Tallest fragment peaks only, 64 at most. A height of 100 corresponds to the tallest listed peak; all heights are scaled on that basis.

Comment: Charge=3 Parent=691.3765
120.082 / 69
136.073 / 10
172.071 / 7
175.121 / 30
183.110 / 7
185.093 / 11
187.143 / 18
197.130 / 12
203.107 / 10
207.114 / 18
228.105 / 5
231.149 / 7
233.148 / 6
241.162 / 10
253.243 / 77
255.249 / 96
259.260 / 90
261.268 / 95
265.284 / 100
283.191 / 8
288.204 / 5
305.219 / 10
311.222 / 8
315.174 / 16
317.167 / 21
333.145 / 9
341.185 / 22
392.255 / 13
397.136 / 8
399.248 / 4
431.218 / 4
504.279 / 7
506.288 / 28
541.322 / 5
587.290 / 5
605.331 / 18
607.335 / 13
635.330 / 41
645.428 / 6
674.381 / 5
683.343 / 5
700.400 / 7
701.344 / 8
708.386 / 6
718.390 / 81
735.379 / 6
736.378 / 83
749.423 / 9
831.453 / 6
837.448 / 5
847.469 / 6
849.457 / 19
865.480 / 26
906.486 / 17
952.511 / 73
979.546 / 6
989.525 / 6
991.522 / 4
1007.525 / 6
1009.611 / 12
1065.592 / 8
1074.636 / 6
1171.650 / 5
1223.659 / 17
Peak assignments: 175.12 y1 +R; 288.20 y2 +I; 504.28 y4 +SE; 605.33 y5 +T; 865.48 y7 +FL; 952.51 y8 +S; 1065.59 y9 +L; 1223.66 y11 +GT; 506.29 b2 +(+304.21)-SN; 635.33 b3 +E; 736.38 b4 +T; 849.46 b5 +I; 906.49 b6 +G; 1007.53 b7 +T; 700.40 y6-H2O; 847.47 y7-H2O; 831.45 b5-H2O; 989.53 b7-H2O; 607.34 a3; 708.39 a4; 120.08 imm. F
Peptide call: (+304.21)-SNETIGTLSFLTSEIR
Posterior probability: 99%
Mods: a TMTpro tag on the N-terminus
Precursor mass error: -2.2 ppm
Share of listed intensity explained: 36%
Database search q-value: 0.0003
Precursor neutral mass: 2071.108 Da
Termini: one end was not made by the enzyme

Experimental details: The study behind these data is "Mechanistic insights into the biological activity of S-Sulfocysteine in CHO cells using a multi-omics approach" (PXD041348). Source species: Cricetulus griseus. Sample details: run type: fraction series; strain: CHO-K1 GS; material: cells; extract: tryptic peptides, high pH reversed-phase fraction; fraction: fraction 3. Proteins were subjected to digestion with trypsin. Spectra were acquired on timsTOF Pro.